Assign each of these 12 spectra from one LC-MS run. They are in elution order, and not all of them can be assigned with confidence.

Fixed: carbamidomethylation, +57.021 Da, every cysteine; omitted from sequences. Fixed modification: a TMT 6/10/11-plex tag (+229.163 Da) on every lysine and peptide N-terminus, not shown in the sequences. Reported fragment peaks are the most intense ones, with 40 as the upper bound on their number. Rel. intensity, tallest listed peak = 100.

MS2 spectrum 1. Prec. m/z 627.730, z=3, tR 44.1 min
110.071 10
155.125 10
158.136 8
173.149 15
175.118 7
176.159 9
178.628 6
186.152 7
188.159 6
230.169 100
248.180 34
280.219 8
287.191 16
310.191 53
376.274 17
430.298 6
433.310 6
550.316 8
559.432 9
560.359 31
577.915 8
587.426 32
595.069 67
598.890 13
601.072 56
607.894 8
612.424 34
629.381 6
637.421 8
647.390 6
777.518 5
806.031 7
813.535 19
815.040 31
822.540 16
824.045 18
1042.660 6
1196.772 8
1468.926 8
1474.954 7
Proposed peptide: KPIKS[+79.9663]PSK
How sure: 0.99
Other contenders: none close
Cleavages seen: 4 of 7
Protein's organism: Homo sapiens
Peak assignments:
* 230.169 = whole tag
* 595.069 = precursor-98^3
* 612.424 = b5-98^2
* 587.426 = b1
* 560.359 = y3
* 376.274 = y1
* 598.890 = y7-98^2
* 559.432 = a1
* 1196.772 = y7-98
* 577.915 = b4^2
* 629.381 = y4-98

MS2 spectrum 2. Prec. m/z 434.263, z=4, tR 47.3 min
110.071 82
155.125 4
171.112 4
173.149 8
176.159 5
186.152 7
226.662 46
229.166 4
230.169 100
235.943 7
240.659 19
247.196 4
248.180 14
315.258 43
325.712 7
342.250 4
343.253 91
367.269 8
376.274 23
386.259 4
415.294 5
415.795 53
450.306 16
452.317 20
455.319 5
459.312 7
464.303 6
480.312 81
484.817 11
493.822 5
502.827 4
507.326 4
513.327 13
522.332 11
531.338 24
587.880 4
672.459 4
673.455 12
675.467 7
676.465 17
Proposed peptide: IHLGSS[+79.9663]PKK
How sure: 0.85
Other contenders: IHLGS[+79.9663]SPKK 0.15
The fragments leave the site open.
Cleavages seen: 6 of 8
Protein's organism: Homo sapiens
Peak assignments (top candidate):
* 230.169 = whole tag
* 343.253 = b1
* 110.071 = imm(H)
* 480.312 = b2
* 415.795 = y3^2
* 315.258 = a1
* 376.274 = y1
* 452.317 = a2
* 240.659 = b2^2
* 450.306 = y4-98^2
* 522.332 = y6-98^2
* 367.269 = y2^2
* 325.712 = b4^2
* 493.822 = y5-98^2
* 455.319 = internal PK
* 171.112 = internal LG

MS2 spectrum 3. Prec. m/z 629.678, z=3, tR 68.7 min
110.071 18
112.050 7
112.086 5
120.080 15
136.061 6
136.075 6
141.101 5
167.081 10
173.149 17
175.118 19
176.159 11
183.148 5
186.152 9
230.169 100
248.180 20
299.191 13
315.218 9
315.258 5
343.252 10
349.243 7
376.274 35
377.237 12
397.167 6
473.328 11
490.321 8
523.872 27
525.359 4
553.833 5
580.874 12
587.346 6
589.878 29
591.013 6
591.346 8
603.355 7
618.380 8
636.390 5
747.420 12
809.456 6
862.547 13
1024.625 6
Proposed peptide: FIQELSGSS[+79.9663]PKR
How sure: 0.65
Other contenders: FIQELSGS[+79.9663]SPKR 0.20; FIQELS[+79.9663]GSSPKR 0.15
The fragments leave the site open.
Protein's organism: Homo sapiens
Peak assignments (top candidate):
* 230.169 = whole tag
* 175.118 = y1
* 120.080 = imm(F)
* 377.237 = b1
* 747.420 = b4
* 315.218 = y3^2
* 618.380 = b3
* 490.321 = b2
* 349.243 = a1
* 112.086 = imm(R-17)

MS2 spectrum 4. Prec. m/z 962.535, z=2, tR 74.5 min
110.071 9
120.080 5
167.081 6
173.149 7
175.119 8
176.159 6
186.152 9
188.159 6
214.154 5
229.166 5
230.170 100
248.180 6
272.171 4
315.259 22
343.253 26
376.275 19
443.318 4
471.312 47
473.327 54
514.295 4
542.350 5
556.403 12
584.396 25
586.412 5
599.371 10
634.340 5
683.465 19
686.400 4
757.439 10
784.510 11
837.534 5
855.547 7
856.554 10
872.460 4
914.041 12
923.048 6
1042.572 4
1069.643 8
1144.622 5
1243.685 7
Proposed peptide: IQIVTAVDASGS[+79.9663]PK
How sure: 0.98
Other contenders: none close
Cleavages seen: 9 of 13
Protein's organism: Homo sapiens
Peak assignments:
* 230.170 = whole tag
* 473.327 = y2
* 471.312 = b2
* 343.253 = b1
* 584.396 = b3
* 315.259 = a1
* 376.275 = y1
* 683.465 = b4
* 556.403 = a3
* 784.510 = b5
* 599.371 = y4-98
* 757.439 = y6-98
* 1069.643 = b8
* 855.547 = b6
* 542.350 = y3-98
* 837.534 = b6-18
* 872.460 = y7-98
* 443.318 = a2
* 1042.572 = y9-98
* 686.400 = y5-98

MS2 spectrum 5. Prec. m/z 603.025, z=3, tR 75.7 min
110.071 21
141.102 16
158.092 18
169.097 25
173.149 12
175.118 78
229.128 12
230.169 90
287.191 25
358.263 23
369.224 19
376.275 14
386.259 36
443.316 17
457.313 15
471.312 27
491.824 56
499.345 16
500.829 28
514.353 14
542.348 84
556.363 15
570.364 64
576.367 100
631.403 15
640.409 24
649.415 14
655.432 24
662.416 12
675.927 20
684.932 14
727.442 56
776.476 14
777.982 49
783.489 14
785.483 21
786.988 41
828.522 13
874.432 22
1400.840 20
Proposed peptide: GVLGKS[+79.9663]PLSALAR
How sure: 0.99
Other contenders: none close
Cleavages seen: 7 of 12
Protein's organism: Homo sapiens
Peak assignments:
* 230.169 = whole tag
* 175.118 = y1
* 570.364 = precursor-98^3
* 727.442 = y7
* 491.824 = b6-98^2
* 386.259 = b2
* 287.191 = b1
* 640.409 = b9-98^2
* 358.263 = a2
* 675.927 = b10-98^2
* 158.092 = y1-17
* 499.345 = b3
* 457.313 = b5^2
* 556.363 = b4
* 662.416 = y11-98^2
* 229.128 = y2-17

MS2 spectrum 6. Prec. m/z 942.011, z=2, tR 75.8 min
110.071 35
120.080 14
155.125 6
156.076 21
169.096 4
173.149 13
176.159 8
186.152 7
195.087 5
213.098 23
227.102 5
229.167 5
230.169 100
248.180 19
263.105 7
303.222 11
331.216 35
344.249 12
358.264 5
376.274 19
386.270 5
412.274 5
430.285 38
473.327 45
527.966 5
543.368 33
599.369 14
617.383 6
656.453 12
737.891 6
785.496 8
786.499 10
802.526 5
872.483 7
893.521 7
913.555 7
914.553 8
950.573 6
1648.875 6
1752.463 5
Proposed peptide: TVIIEQSWGS[+79.9663]PK
How sure: 0.60
Other contenders: TVIIEQS[+79.9663]WGSPK 0.40
The fragments leave the site open.
Protein's organism: Homo sapiens
Peak assignments (top candidate):
* 230.169 = whole tag
* 473.327 = y2
* 430.285 = b2
* 331.216 = b1
* 543.368 = b3
* 376.274 = y1
* 599.369 = y4-98
* 656.453 = b4
* 303.222 = a1
* 914.553 = b6+i
* 785.496 = b5
* 913.555 = b6
* 872.483 = y6-98
* 358.264 = y1-18
* 412.274 = b2-18

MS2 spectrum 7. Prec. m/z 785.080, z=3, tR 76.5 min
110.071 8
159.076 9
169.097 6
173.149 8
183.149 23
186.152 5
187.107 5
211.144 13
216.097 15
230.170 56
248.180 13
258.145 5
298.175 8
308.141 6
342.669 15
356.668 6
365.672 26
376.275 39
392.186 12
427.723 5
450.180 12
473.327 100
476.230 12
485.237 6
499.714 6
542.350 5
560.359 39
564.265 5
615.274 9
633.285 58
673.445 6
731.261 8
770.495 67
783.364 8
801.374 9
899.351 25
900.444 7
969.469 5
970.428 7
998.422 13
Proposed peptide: SCSS[+79.9663]PAVSAVSQLPLSPK
How sure: 0.95
Other contenders: none close
Cleavages seen: 9 of 17
Protein's organism: Homo sapiens
Peak assignments:
* 473.327 = y2
* 770.495 = y5
* 633.285 = b4-98
* 230.170 = whole tag
* 560.359 = y3
* 376.275 = y1
* 899.351 = b6
* 183.149 = internal LP-28
* 216.097 = internal SQ
* 998.422 = b7
* 211.144 = internal LP
* 159.076 = internal SA
* 801.374 = b6-98
* 731.261 = b4
* 298.175 = internal PLS
* 900.444 = b7-98
* 970.428 = a7
* 673.445 = y4
* 169.097 = internal PA
* 187.107 = internal VS
* 258.145 = internal AVS
* 542.350 = y3-18
* 564.265 = b3

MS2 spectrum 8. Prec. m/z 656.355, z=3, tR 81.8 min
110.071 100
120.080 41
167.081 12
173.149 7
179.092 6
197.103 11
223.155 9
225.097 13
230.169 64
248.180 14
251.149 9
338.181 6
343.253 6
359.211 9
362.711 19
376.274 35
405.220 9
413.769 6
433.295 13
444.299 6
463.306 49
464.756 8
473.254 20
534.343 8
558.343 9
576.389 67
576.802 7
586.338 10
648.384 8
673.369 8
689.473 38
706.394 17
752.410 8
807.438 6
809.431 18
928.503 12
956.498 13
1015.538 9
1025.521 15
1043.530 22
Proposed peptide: ENLS[+79.9663]PGFSHLLSK
How sure: 0.85
Other contenders: none close
Cleavages seen: 8 of 12
Protein's organism: Homo sapiens
Peak assignments:
* 110.071 = imm(H)
* 576.389 = y3
* 230.169 = whole tag
* 463.306 = y2
* 120.080 = imm(F)
* 689.473 = y4
* 376.274 = y1
* 1043.530 = b8-98
* 473.254 = b2
* 809.431 = b6-98
* 956.498 = b7-98
* 225.097 = internal SH
* 197.103 = internal SH-28
* 586.338 = b3
* 558.343 = a3
* 251.149 = internal HL
* 223.155 = internal HL-28
* 359.211 = b1
* 752.410 = b5-98
* 338.181 = internal SHL
* 413.769 = y5^2

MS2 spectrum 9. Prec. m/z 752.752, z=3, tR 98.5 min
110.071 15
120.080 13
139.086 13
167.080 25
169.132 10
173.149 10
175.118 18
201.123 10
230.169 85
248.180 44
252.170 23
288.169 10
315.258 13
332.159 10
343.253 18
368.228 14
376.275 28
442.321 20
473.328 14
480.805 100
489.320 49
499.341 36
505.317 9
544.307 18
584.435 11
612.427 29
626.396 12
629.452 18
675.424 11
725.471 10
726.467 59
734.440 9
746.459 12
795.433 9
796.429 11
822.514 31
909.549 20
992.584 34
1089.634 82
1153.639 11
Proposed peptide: LVGLNLS[+79.9663]PPM[+15.9949]SPVQLPLR
How sure: 0.99
Other contenders: none close
Cleavages seen: 11 of 17
Protein's organism: Homo sapiens
Peak assignments:
* 230.169 = whole tag
* 1089.634 = y10-64
* 726.467 = b5
* 499.341 = b3
* 992.584 = y9-64
* 822.514 = y7
* 612.427 = b4
* 909.549 = y8
* 442.321 = b2
* 343.253 = b1
* 175.118 = y1
* 368.228 = y3-17
* 315.258 = a1
* 626.396 = y5
* 1153.639 = y10
* 584.435 = a4
* 725.471 = y6

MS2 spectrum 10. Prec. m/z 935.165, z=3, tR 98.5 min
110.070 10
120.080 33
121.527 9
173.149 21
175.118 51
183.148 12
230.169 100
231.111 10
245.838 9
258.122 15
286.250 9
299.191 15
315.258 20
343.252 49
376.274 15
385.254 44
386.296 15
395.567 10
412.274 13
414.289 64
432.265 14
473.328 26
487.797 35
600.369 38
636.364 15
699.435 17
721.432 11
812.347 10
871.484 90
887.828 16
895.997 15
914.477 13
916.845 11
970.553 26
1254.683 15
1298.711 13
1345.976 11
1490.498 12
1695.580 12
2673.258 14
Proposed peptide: LAWVGDVFTATPAEPRPLTS[+79.9663]PLR
How sure: 0.75
Other contenders: LAWVGDVFTATPAEPRPLT[+79.9663]SPLR 0.05
The fragments leave the site open.
Protein's organism: Homo sapiens
Peak assignments (top candidate):
* 230.169 = whole tag
* 871.484 = b6
* 414.289 = b2
* 175.118 = y1
* 343.252 = b1
* 385.254 = y3
* 600.369 = b3
* 120.080 = imm(F)
* 970.553 = b7
* 315.258 = a1
* 699.435 = b4
* 386.296 = a2
* 258.122 = internal AW

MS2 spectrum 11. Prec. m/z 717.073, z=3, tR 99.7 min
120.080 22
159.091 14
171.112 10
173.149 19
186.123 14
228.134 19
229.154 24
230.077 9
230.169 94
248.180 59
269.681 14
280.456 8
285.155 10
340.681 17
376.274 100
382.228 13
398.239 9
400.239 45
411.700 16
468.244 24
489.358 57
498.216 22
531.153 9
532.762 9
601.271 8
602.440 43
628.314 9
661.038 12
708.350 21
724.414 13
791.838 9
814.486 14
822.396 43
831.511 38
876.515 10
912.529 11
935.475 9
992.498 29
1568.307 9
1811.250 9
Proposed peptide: TS[+79.9663]PINLGLNVNDLLK
How sure: 0.90
Other contenders: T[+79.9663]SPINLGLNVNDLLK 0.10
The fragments leave the site open.
Cleavages seen: 9 of 14
Protein's organism: Homo sapiens
Peak assignments (top candidate):
* 376.274 = y1
* 230.169 = whole tag
* 489.358 = y2
* 400.239 = b2-98
* 602.440 = y3
* 822.396 = b5
* 831.511 = y5
* 992.498 = b7
* 498.216 = b2
* 708.350 = b4
* 228.134 = internal IN
* 814.486 = y5-17
* 724.414 = b5-98
* 171.112 = internal LG
* 285.155 = internal NLG
* 230.077 = internal ND
* 935.475 = b6
* 398.239 = internal INLG

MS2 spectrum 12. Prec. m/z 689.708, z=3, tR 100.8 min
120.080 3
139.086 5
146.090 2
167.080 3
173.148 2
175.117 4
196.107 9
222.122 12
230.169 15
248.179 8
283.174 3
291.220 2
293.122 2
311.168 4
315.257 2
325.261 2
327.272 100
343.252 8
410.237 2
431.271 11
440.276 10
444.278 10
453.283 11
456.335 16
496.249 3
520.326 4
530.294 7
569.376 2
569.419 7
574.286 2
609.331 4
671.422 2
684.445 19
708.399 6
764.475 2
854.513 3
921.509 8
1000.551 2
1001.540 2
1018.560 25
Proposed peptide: LLLDTS[+79.9663]PPGGVVLSSFR
How sure: 0.80
Other contenders: LLLDT[+79.9663]SPPGGVVLSSFR 0.15
The fragments leave the site open.
Protein's organism: Homo sapiens
Peak assignments (top candidate):
* 1018.560 = y10
* 684.445 = b4
* 456.335 = b2
* 230.169 = whole tag
* 196.107 = y3-18^2
* 343.252 = b1
* 921.509 = y9
* 569.419 = b3
* 708.399 = y6
* 175.117 = y1
* 311.168 = internal PGGV
* 609.331 = y5
* 120.080 = imm(F)
* 496.249 = y4
* 854.513 = b6-98
* 315.257 = a1
* 410.237 = internal PGGVV
* 1000.551 = y10-18
* 1001.540 = y10-17

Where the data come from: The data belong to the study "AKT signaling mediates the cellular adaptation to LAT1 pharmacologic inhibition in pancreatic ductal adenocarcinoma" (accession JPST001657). Origin (species): Homo sapiens. Digestion protease: trypsin. The peptides were measured on Q Exactive.